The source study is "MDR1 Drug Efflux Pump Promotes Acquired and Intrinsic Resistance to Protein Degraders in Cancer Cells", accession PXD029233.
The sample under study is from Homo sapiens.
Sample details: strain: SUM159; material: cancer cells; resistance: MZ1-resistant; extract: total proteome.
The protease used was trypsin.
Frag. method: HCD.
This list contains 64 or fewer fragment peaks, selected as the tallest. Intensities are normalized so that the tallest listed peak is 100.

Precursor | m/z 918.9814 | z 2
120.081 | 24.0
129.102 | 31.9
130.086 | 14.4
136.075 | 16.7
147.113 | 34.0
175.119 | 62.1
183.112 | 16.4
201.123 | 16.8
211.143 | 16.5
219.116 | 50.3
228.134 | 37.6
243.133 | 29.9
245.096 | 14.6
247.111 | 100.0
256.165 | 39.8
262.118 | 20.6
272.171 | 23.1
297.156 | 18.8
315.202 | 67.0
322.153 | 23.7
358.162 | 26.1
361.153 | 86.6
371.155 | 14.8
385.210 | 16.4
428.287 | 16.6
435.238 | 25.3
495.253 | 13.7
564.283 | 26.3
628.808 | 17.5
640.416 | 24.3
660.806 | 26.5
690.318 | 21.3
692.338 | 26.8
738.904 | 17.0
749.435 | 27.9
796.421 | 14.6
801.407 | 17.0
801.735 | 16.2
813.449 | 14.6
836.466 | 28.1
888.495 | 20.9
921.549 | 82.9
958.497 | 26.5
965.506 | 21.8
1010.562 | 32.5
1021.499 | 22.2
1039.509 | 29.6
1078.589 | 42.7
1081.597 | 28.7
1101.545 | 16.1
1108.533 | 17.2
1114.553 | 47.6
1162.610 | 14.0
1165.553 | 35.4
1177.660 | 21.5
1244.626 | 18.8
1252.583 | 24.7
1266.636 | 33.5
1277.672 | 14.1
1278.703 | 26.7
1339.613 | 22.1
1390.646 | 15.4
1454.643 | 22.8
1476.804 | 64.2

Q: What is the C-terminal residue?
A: Lysine (K)

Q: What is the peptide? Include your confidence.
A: M[Oxidation]VNPTTVLESPHSLPAK
Posterior probability: 0.99
Alternative assignments: nothing close

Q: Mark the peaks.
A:
mz,ion
147.113,y1
315.202,y3
428.287,y4
749.435,y7
836.466,y8
965.506,y9
1078.589,y10
1177.660,y11
1278.703,y12
1476.804,y14
738.904,y14++
247.111,b2
361.153,b3
129.102,y1-H2O
130.086,y1-NH3
201.123,y2-NH3
183.112,b2-CH4SO
297.156,b3-CH4SO
495.253,b5-CH4SO
801.407,b15-H2O++
219.116,a2
Probable second peptide in the scan: AALEDSSGSSELQEIM[Oxidation]R/2 at m/z 919.93, with y1 175.119, b3 256.165, y2 322.153, b4 385.210, y3 435.238, y4 564.283, y5 692.338, y8 1021.499, y9 1108.533, y10 1165.553, y11 1252.583, y12 1339.613, y13 1454.643